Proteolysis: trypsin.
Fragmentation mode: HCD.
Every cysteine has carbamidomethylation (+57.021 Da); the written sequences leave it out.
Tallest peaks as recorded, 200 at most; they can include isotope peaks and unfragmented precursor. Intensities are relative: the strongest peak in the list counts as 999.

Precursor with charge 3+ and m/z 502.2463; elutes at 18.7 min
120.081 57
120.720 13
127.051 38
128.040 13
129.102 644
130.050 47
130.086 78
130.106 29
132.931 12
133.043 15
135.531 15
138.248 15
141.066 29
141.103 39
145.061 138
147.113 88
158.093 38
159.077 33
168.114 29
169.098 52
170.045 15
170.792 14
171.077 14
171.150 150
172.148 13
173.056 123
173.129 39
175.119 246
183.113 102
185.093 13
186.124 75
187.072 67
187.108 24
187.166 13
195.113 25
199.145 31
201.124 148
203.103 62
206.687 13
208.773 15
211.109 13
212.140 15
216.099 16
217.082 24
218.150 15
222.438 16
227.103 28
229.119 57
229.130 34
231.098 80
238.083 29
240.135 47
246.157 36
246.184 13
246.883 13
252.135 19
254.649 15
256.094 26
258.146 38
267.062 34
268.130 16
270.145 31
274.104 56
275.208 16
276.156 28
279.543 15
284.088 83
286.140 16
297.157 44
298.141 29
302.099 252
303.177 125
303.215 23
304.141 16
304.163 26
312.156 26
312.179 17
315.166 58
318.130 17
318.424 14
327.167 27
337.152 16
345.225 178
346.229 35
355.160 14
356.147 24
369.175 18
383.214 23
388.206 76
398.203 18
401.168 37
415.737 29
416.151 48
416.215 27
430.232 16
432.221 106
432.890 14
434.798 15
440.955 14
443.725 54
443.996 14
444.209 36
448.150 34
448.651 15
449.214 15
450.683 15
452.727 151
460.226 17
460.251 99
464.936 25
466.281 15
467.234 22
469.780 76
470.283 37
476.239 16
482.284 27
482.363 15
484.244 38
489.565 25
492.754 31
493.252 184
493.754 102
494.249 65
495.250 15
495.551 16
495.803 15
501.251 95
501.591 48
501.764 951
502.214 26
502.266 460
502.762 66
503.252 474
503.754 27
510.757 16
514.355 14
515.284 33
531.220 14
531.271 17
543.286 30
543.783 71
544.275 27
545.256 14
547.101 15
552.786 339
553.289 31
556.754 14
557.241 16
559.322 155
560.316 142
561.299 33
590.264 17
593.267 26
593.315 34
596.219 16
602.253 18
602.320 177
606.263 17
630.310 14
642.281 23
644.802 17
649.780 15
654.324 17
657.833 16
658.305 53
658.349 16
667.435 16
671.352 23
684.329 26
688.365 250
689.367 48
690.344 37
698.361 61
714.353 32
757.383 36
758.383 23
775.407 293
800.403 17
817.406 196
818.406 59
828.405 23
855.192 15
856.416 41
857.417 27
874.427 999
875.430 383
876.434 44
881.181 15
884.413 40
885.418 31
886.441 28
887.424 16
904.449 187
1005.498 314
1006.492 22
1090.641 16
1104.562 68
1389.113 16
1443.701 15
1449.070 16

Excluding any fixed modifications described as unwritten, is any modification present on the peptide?
Yes, report deamidation on N1.

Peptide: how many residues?
Residue count: 13.

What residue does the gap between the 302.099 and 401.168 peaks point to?
Delta = 99.069; match: valine (V) (residue mass 99.068).

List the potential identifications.
N(+0.98)GEVVTESQKEQR (prob. 0.99)

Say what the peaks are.
145.061 is a2 | 158.093 is y1-NH3 | 159.077 is int. GE-CO | 171.150 is int. VV-CO | 173.056 is b2 | 173.129 is int. VT-CO | 175.119 is y1 | 183.113 is int. VT-H2O | 187.072 is int. GE | 199.145 is int. VV | 201.124 is int. VT | 203.103 is int. TE-CO | 211.109 is int. EV-H2O | 216.099 is int. SQ | 217.082 is int. ES | 229.119 is int. EV | 231.098 is int. TE | 240.135 is int. KE-H2O | 258.146 is int. KE | 268.130 is int. GEV-H2O | 274.104 is a3 | 284.088 is b3-H2O | 286.140 is int. GEV | 302.099 is b3 | 303.177 is y2 | 318.130 is int. TES | 388.206 is y6^2 | 401.168 is b4 | 432.221 is y3 | 443.725 is y7-H2O^2 | 452.727 is y7^2 | 494.249 is y8-H2O^2 | 543.286 is y4-NH3 | 543.783 is y9-H2O^2 | 544.275 is y9-NH3^2 | 552.786 is y9^2 | 553.289 is y9^2+i | 560.316 is y4 | 593.267 is b11-NH3^2 | 593.315 is y10-H2O^2 | 602.320 is y10^2 | 657.833 is y11-H2O^2 | 671.352 is y5-NH3 | 775.407 is y6 | 886.441 is y7-H2O | 887.424 is y7-NH3 | 904.449 is y7 | 1005.498 is y8 | 1006.492 is y8+i | 1104.562 is y9

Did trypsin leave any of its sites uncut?
Yes; the enzyme missed 1, after K10.

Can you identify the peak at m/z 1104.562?
The signal at m/z 1104.562 is annotated y9: the last 9 residues (VTESQKEQR), charge 1+.